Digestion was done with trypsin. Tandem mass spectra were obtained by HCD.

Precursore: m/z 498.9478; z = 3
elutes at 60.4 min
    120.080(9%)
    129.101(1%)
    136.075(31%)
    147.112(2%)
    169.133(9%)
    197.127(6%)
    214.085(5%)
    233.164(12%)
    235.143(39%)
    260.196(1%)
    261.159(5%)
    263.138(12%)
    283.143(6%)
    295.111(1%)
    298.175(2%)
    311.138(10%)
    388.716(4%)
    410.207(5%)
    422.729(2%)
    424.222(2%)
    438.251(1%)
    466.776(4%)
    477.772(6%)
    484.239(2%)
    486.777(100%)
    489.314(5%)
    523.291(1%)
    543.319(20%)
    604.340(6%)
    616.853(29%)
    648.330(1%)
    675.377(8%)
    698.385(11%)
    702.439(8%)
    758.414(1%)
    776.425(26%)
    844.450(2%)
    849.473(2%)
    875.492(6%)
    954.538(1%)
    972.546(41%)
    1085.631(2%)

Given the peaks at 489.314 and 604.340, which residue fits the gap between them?
The match is aspartate (D): gap 115.026, residue mass 115.027.

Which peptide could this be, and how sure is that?
1) VYFLPVTADSVRK (0.99)

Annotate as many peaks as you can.
F immonium (120.080), y1-H2O (129.101), Y immonium (136.075), y1 (147.112), internal-PV-CO (169.133), internal-PV (197.127), internal-FL-CO (233.164), a2 (235.143), internal-FL (261.159), b2 (263.138), internal-YF-CO (283.143), internal-PVT (298.175), internal-YF (311.138), y7^2+ (388.716), b3 (410.207), internal-YFL (424.222), y8^2+ (438.251), y9-H2O^2+ (477.772), internal-PVTAD (484.239), y9^2+ (486.777), y4 (489.314), b4 (523.291), y10^2+ (543.319), y5 (604.340), y11^2+ (616.853), y6 (675.377), y12^2+ (698.385), y7-H2O (758.414), y7 (776.425), y8 (875.492), y9-H2O (954.538), y9 (972.546), y10 (1085.631)

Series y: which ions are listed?
y1, y4, y5, y6, y7, y8, y9, y10, y11 and y12.

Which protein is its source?
Pyrimidine-specific carbamoyl phosphate synthase-aspartate carbamoyl transferase (Rt10032_c01g0469, A0A511K7X6, Rhodotorula toruloides), residues 551 to 563; the same sequence is also encoded elsewhere (other genes: 3).

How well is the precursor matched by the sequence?
m/z (calc) = 498.9487; error = -1.8 ppm.